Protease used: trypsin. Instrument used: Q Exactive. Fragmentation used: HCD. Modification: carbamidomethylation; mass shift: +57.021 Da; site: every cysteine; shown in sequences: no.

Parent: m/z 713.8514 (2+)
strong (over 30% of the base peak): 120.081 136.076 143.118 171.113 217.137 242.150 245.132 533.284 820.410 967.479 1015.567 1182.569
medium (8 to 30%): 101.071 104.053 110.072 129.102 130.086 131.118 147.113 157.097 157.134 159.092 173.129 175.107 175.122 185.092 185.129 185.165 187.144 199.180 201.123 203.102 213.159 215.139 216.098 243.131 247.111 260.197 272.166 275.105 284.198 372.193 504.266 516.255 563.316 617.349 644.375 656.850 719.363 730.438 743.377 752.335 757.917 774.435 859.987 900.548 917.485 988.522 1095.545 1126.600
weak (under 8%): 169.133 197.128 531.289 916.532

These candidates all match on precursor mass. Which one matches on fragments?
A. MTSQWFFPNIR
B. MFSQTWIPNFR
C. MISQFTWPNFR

Answer: C

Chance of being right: 99%
Peak labels: 217.137: a2, 533.284: y4, 120.081: F immonium, 1182.569: y9, 820.410: y6, 967.479: y7, 245.132: b2, 719.363: y5, 101.071: Q immonium, 159.092: W immonium, 104.053: M immonium, 516.255: y4-NH3, 1095.545: y8